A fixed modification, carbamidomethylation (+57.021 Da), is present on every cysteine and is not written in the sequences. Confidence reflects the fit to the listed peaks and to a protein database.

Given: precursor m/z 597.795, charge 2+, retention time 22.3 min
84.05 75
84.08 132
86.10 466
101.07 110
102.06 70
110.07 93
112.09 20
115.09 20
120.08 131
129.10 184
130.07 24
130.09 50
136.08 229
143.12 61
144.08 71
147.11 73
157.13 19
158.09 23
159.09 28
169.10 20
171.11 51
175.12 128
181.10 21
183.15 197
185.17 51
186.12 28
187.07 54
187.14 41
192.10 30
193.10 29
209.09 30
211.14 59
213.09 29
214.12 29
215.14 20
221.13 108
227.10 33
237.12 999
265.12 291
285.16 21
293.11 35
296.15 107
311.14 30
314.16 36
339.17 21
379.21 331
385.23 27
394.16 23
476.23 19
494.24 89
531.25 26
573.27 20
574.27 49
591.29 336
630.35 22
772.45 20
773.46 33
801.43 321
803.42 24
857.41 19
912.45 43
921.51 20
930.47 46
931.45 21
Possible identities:
1. TYEPIPN(+0.98)GFR (confidence 0.99)
Modified residues: deamidation on N7
Formula: C55H79N13O17
Monoisotopic mass: 1193.5717 Da
Intensity explained: 71%
Organism: Nitrospira moscoviensis
Fragment assignments: 175.12 (y(1)) | 379.21 (y(3)) | 494.24 (y(4)) | 591.29 (y(5)) | 296.15 (y(5)(2+)) | 801.43 (y(7)) | 930.47 (y(8)) | 265.12 (b(2)) | 394.16 (b(3)) | 158.09 (y(1)-NH3) | 476.23 (y(4)-H2O) | 574.27 (y(5)-NH3) | 912.45 (y(8)-H2O) | 237.12 (a(2)) | 183.15 (int PI-CO) | 209.09 (int EP-H2O) | 211.14 (int PI) | 213.09 (int PN(+0.98)) | 227.10 (int EP) | 293.11 (int YE) | 84.05 (Imm-E-H2O) | 86.10 (Imm-L/I) | 102.06 (Imm-E) | 112.09 (Imm-R-NH3) | 120.08 (Imm-F) | 136.08 (Imm-Y)

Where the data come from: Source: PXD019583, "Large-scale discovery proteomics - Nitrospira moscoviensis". The analysed material came from Nitrospira moscoviensis. Conditions of this sample: strain: M-1; genome: NZ_CP011801.1; material: cells; medium: NOB mineral salts medium with nitrite; setting: membrane bioreactor, steady state; extract: membrane protein fraction (DDM solubilised). The enzyme used for digestion was trypsin. Run on Q Exactive.